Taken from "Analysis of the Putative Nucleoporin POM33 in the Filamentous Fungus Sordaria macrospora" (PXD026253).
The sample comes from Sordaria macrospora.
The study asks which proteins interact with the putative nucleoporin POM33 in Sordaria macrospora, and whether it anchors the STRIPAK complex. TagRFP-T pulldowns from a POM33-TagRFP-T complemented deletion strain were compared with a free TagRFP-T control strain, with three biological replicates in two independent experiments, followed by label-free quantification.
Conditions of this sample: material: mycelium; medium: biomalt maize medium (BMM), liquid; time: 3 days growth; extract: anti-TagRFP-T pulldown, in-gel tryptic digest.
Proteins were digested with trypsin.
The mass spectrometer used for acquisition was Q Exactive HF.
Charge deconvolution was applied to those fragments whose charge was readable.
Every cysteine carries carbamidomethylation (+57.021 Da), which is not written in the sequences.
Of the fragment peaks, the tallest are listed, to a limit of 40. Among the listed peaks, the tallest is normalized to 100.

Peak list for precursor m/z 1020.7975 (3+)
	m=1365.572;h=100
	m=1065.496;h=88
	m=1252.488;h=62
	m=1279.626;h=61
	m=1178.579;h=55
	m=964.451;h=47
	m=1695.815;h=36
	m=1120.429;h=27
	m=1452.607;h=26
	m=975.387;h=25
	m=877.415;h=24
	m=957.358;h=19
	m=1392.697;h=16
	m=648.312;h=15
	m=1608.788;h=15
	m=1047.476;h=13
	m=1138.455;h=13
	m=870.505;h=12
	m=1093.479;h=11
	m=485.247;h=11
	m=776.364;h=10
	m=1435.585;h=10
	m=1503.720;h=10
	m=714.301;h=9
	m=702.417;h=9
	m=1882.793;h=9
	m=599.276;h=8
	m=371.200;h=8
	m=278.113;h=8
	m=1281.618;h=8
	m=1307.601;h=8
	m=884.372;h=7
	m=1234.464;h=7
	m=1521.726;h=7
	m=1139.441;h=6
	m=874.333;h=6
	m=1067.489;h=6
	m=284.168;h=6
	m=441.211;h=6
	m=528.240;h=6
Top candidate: TPQNSADCTYNLSS(fo)TLTLTSTQYNSHK (60%) / TPQNSADCTYNLSST(fo)LTLTSTQYNSHK (25%)
The site of the modification is ambiguous.
Assigned peaks (top candidate): 278.113 is internal-YN, 284.168 is y2, 371.200 is y3, 441.211 is b4, 485.247 is y4, 528.240 is b5, 599.276 is b6, 648.312 is y5, 714.301 is b7, 776.364 is y6, 874.333 is b8, 877.415 is y7, 957.358 is b9-H2O, 964.451 is y8, 975.387 is b9, 1047.476 is y9-H2O, 1065.496 is y9, 1120.429 is b10-H2O, 1138.455 is b10, 1178.579 is y10, 1234.464 is b11-H2O, 1252.488 is b11, 1279.626 is y11, 1365.572 is b12, 1392.697 is y12, 1435.585 is b13-NH3, 1452.607 is b13, 1608.788 is y14, 1695.815 is y15, 1882.793 is b17